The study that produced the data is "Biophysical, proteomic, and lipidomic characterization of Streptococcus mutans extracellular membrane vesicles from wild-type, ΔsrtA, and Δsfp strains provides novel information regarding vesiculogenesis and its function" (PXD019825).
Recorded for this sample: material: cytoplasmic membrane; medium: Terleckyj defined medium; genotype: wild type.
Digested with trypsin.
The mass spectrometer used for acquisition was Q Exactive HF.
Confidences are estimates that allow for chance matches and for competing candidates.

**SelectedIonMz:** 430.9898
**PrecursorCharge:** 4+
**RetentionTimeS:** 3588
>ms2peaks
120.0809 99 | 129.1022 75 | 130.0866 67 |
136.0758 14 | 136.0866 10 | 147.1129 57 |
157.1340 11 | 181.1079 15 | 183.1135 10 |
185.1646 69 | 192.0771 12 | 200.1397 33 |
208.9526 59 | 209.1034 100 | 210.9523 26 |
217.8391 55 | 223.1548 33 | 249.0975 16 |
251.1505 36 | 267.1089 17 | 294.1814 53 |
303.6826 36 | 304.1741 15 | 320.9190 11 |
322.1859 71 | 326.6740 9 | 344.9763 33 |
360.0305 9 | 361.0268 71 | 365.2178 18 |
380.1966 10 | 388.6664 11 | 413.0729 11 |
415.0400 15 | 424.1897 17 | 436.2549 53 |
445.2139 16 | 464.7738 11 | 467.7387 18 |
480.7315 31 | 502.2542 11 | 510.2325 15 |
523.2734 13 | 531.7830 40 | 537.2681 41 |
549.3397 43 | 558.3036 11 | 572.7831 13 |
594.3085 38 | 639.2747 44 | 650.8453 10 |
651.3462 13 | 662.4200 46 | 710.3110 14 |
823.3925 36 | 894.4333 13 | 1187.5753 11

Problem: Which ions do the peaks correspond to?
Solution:
147.1129	y1 +K
294.1814	y2 +F
365.2178	y3 +A
183.1135	y3^2+
436.2549	y4 +A
549.3397	y5 +I
662.4200	y6 +L
464.7738	y8^2+ +EH
594.3085	y11^2+ +SGD
650.8453	y12^2+ +I
129.1022	y1-H2O
130.0866	y1-NH3
185.1646	a2
322.1859	int(LAH)
120.0809	F immonium
651.3462	y12^2+ isotope

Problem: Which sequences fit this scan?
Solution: VLAHISGDEHLIAAFK (confident)

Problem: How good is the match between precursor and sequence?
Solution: The theoretical value, m/z 430.9900, yields a relative error of -0.4 ppm.

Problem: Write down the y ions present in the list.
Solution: y1, y2, y3, y4, y5, y6, y8, y11 and y12.